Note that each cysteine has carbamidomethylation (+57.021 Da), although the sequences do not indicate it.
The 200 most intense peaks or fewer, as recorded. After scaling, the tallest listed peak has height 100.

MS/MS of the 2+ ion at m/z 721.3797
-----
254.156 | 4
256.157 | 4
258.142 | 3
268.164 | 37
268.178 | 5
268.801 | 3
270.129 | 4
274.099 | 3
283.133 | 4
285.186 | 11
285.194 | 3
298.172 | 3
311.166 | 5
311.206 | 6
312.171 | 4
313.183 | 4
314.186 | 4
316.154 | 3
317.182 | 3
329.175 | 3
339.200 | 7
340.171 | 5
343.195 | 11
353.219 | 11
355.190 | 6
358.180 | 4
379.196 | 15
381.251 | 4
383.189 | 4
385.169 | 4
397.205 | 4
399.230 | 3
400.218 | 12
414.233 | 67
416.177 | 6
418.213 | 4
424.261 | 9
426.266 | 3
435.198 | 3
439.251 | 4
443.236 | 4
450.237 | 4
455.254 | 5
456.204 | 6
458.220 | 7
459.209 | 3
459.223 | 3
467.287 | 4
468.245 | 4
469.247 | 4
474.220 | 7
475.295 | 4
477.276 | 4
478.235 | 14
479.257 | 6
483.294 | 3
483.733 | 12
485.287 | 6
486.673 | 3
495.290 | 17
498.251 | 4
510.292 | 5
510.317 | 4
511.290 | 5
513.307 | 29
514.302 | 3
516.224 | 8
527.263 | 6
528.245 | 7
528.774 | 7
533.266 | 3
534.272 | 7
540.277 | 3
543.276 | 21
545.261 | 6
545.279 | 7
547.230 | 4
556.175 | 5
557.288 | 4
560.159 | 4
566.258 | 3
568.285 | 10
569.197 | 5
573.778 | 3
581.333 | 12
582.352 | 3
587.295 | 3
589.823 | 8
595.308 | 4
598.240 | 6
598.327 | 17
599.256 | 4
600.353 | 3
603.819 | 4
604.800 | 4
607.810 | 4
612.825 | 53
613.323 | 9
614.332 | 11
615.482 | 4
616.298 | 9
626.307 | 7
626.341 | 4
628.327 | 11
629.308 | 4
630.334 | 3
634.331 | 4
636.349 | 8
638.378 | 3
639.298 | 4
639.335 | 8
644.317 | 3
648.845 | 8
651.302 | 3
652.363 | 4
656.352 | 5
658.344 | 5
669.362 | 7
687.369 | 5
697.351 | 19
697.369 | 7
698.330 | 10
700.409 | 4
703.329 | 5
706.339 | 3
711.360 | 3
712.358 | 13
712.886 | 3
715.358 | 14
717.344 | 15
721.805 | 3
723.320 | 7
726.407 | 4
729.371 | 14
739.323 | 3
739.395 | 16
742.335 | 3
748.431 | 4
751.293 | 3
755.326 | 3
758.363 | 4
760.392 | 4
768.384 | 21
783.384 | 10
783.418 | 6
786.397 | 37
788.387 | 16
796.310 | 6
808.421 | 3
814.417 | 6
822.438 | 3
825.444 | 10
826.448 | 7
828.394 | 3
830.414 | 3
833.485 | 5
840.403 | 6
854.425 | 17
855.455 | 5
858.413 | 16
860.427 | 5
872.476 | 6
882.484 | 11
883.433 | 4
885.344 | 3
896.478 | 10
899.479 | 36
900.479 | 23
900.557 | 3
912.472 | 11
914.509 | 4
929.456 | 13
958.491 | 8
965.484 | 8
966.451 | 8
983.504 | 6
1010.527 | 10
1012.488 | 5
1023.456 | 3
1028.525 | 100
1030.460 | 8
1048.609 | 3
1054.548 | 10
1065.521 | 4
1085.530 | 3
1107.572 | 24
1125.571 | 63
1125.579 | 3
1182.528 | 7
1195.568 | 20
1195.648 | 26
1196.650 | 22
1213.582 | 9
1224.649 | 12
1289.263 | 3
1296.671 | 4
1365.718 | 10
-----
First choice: AVAASIDSALEPVAAG
Certainty: 99%
Calculated mass: 1440.7460 Da; Precursor mass error: -0.8 ppm; Bonds covered: 10 of 15; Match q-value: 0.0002; Protein match: Adenylate kinase (adk, B8H4F5); Location: 176-191; Measured neutral mass: 1440.745 Da; Order not shown by the fragments: A1-A4, A14-G16
Fragment matches:
y4: 317.18
y5 +P: 414.23
y6 +E: 543.28
y7 +L: 656.35
y9 +SA: 814.42
y10 +D: 929.46
b4: 313.18
b5 +S: 400.22
b6 +I: 513.31
b7 +D: 628.33
b8 +S: 715.36
b9 +A: 786.40
b10 +L: 899.48
b11 +E: 1028.53
b12 +P: 1125.57
b13 +V: 1224.65
b6-H2O: 495.29
b8-H2O: 697.35
b9-H2O: 768.38
b12-H2O: 1107.57
a8: 687.37
a13: 1196.65
internal-PVA: 268.16
internal-PVAA: 339.20
internal-AASI: 343.20
internal-EPVA: 397.21
internal-LEPV: 439.25
b10 isotope: 900.48

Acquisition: The sample was prepared from Caulobacter vibrioides NA1000. Sample conditions: strain: NA1000; medium: PYE. The proteins underwent trypsin digestion. Data were collected on timsTOF Pro.